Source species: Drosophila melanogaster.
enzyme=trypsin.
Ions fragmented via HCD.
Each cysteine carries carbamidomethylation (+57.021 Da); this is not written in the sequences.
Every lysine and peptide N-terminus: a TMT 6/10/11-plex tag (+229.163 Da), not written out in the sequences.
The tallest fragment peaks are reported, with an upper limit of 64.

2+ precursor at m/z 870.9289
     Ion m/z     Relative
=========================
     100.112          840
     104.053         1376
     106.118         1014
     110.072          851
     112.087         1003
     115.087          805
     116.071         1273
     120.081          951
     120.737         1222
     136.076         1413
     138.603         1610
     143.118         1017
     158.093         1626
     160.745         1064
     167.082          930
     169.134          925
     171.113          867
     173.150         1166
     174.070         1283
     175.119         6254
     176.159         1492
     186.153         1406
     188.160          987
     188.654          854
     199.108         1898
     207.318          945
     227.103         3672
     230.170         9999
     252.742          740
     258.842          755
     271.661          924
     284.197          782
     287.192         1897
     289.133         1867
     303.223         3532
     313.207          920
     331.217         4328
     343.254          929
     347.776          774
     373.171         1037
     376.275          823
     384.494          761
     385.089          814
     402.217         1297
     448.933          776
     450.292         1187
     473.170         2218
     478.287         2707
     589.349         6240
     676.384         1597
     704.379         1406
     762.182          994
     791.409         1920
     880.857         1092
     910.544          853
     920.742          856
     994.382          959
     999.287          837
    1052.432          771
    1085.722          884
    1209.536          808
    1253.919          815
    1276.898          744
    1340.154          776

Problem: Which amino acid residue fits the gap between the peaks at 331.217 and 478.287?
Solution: The distance between the peaks is 147.070, which fits the residue mass of phenylalanine (F), 147.068.

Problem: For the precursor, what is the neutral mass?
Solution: From (m/z − 1.00728) × 2 we get 1739.843 Da.

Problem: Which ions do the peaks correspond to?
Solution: {"y1 +R": 175.119, "y5": 589.349, "y7 +SD": 791.409, "b1 +T": 331.217, "b2 +F": 478.287, "b4 +PE": 704.379, "b9": 1209.536, "y1-NH3": 158.093, "y2-NH3": 289.133, "y3-NH3": 402.217, "a1": 303.223, "a2": 450.292, "a4": 676.384, "internal GIL": 284.197, "internal SDGI": 373.171, "internal PEMD": 473.170, "Imm-M": 104.053, "Imm-R-NH3": 112.087, "Imm-F": 120.081, "tag ion": 230.170}

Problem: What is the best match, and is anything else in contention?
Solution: TFPEMDSDGILMR, 99%

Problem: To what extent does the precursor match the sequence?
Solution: That is an error of +0.4 ppm, since the calculated m/z is 870.9285.